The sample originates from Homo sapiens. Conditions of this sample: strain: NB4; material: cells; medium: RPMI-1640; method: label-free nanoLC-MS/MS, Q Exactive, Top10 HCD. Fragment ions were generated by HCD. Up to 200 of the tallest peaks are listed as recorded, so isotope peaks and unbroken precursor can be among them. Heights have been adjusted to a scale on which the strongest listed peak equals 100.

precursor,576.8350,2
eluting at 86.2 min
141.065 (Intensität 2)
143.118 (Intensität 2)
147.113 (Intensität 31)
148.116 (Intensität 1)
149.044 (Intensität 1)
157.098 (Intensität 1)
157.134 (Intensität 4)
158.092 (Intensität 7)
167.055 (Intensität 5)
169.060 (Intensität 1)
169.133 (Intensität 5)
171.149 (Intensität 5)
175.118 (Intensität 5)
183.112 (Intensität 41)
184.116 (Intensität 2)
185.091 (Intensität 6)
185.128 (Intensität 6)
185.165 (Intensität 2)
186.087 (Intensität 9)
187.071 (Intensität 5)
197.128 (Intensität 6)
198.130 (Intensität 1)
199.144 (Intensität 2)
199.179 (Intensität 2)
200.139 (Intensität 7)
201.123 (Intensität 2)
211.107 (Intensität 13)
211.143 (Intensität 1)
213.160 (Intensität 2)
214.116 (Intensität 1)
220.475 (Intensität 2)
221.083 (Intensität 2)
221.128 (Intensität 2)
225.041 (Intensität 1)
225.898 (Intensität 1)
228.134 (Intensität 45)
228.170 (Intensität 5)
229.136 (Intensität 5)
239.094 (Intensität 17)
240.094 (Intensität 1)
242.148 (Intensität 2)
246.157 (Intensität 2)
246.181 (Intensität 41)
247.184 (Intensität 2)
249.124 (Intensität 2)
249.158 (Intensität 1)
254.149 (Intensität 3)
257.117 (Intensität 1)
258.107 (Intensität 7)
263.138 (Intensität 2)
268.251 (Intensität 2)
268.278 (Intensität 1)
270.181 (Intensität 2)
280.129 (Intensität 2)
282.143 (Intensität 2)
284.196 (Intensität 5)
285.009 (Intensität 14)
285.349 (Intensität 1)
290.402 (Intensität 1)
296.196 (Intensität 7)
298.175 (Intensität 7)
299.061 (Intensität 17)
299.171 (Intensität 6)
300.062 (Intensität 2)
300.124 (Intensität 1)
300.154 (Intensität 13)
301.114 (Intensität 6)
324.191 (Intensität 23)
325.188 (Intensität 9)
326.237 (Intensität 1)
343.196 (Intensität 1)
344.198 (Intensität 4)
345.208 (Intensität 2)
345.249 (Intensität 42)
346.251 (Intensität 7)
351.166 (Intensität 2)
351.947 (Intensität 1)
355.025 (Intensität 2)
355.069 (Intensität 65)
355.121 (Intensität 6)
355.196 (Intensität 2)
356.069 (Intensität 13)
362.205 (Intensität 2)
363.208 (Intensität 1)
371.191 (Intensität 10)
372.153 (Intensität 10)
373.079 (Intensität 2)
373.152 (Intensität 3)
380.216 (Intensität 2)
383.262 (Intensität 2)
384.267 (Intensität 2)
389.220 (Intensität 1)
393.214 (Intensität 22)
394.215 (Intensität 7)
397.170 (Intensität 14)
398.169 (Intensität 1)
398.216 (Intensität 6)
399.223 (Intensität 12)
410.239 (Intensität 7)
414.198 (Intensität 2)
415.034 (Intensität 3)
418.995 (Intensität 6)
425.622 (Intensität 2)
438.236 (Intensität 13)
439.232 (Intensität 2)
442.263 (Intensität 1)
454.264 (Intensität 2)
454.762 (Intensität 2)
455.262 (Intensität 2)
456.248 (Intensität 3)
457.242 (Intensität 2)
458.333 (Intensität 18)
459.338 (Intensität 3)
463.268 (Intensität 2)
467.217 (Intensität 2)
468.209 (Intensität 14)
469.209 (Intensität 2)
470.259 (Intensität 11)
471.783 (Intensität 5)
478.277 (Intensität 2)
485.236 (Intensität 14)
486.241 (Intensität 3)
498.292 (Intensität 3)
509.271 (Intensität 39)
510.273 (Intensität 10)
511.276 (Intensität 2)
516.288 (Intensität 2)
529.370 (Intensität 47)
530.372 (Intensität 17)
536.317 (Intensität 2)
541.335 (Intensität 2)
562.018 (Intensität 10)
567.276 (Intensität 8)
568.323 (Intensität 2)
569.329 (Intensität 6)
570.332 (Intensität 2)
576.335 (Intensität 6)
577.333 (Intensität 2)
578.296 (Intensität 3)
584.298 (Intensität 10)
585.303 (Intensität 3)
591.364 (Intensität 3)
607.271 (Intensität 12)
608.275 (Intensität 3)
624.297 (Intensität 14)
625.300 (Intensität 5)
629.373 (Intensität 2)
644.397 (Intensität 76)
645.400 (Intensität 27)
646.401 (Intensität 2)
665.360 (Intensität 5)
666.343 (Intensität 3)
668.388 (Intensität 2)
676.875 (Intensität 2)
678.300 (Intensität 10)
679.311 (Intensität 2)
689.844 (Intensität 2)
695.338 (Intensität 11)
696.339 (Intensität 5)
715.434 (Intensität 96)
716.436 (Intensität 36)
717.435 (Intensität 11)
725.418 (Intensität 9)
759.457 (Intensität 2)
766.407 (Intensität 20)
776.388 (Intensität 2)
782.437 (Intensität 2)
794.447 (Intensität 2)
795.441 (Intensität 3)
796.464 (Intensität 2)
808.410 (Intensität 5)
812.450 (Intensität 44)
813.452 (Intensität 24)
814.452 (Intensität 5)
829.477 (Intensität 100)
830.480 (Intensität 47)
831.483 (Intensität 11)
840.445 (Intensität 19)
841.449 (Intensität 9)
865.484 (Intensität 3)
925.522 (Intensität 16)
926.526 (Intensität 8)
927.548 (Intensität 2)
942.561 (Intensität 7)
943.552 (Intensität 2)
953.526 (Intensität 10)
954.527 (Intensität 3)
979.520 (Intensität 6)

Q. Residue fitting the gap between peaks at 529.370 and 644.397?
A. Between the peaks lies a gap of 115.027, matching aspartate (D), for which the residue mass is 115.027.

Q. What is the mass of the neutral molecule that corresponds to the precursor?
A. Neutral mass: 1151.655 Da; formula: (m/z − 1.00728) × 2.

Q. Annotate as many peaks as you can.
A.
m/z 147.113: y(1) +K
m/z 246.181: y(2) +V
m/z 345.249: y(3) +V
m/z 458.333: y(4) +I
m/z 529.370: y(5) +A
m/z 644.397: y(6) +D
m/z 715.434: y(7) +A
m/z 829.477: y(8) +N
m/z 942.561: y(9) +L
m/z 471.783: y(9)++
m/z 211.107: b(2) +[Gln->pyro-Glu]-QV
m/z 324.191: b(3) +L
m/z 438.236: b(4) +N
m/z 509.271: b(5) +A
m/z 624.297: b(6) +D
m/z 695.338: b(7) +A
m/z 228.170: y(2)-H2O
m/z 812.450: y(8)-NH3
m/z 463.268: y(9)-NH3++
m/z 607.271: b(6)-NH3
m/z 183.112: a(2)
m/z 296.196: a(3)
m/z 410.239: a(4)
m/z 568.323: prec-NH3++
m/z 157.134: internal AI-CO
m/z 158.092: internal NA-CO
m/z 171.149: internal VV-CO
m/z 185.128: internal AI
m/z 185.165: internal VL-CO
m/z 186.087: internal NA
m/z 187.071: internal AD
m/z 199.144: internal VV
m/z 200.139: internal LN-CO
m/z 213.160: internal VL
m/z 228.134: internal LN
m/z 258.107: internal ADA
m/z 284.196: internal AIV
m/z 299.171: internal LNA
m/z 300.154: internal DAI
m/z 301.114: internal NAD
m/z 371.191: internal ADAI
m/z 372.153: internal NADA
m/z 383.262: internal AIVV
m/z 399.223: internal DAIV
m/z 414.198: internal LNAD
m/z 148.116: y(1) M+1
m/z 184.116: a(2) M+1
m/z 229.136: internal LN M+1
m/z 247.184: y(2) M+1
m/z 346.251: y(3) M+1
m/z 459.338: y(4) M+1
m/z 510.273: b(5) M+1
m/z 511.276: b(5) M+2
m/z 530.372: y(5) M+1
m/z 608.275: b(6)-NH3 M+1
m/z 625.300: b(6) M+1
m/z 645.400: y(6) M+1
m/z 646.401: y(6) M+2
m/z 696.339: b(7) M+1
m/z 716.436: y(7) M+1
m/z 717.435: y(7) M+2
m/z 813.452: y(8)-NH3 M+1
m/z 814.452: y(8)-NH3 M+2
m/z 830.480: y(8) M+1
m/z 831.483: y(8) M+2

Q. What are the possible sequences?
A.
1. [Gln->pyro-Glu]-QVLNADAIVVK: 99%

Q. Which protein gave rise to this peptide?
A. Staphylococcal nuclease domain-containing protein 1 (SND1, Q7KZF4), residues 349 to 359.

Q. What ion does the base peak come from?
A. The peak at m/z 829.477 is y(8): the last 8 residues (NADAIVVK), charge 1+.

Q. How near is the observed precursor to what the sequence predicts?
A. By calculation the m/z is 576.8348, which means an error of +0.4 ppm.